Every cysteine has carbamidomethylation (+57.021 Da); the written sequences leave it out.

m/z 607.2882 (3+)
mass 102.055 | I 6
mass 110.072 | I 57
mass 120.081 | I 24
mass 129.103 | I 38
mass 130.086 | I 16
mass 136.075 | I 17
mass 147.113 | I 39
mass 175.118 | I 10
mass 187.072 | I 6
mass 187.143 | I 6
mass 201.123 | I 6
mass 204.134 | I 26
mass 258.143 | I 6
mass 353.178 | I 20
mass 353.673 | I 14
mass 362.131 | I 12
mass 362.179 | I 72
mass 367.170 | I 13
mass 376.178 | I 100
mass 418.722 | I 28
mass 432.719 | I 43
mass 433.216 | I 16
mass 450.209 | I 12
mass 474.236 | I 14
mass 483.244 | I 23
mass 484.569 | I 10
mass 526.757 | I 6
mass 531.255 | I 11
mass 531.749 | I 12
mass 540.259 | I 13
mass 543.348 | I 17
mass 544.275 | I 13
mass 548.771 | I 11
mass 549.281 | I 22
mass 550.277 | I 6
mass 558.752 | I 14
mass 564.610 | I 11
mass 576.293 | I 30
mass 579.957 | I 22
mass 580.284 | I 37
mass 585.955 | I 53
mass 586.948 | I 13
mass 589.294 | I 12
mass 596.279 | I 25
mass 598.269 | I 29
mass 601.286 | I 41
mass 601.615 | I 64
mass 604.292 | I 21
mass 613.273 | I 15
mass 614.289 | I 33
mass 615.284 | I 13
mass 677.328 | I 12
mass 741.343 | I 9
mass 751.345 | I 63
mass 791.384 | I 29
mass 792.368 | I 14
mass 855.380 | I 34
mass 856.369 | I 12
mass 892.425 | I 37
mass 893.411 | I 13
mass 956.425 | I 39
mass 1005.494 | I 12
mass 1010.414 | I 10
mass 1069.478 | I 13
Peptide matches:
#1 EERQAHLTNQYM(ox)QR, probability 0.99
Modified residues: oxidation on M12 | Chemical formula: C74H118N26O26S | Theoretical neutral mass: 1818.8431 Da | Protein: Polyadenylate-binding protein 1 (PABPC1, P11940)
Marked peaks: 102.055 a1, 110.072 immonium H, 136.075 immonium Y, 175.118 y1, 367.170 b6-H2O++, 376.178 b6++, 432.719 b7++, 450.209 y3, 474.236 b8-H2O++, 483.244 b8++, 531.255 b9-H2O++, 531.749 b9-NH3++, 540.259 b9++, 549.281 y4-CH4SO, 585.955 prec-CH4SO+++, 596.279 b5-H2O, 601.286 prec-H2O+++, 601.615 prec-NH3+++, 604.292 b10++, 613.273 y4, 614.289 b5, 741.343 y5, 751.345 b6, 791.384 y6-CH4SO, 855.380 y6, 892.425 y7-CH4SO, 956.425 y7

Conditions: Sample: Homo sapiens. The sample: method: Q Exactive, LC-MS/MS. Enzyme used for proteolysis: trypsin. Fragment ions were generated by HCD.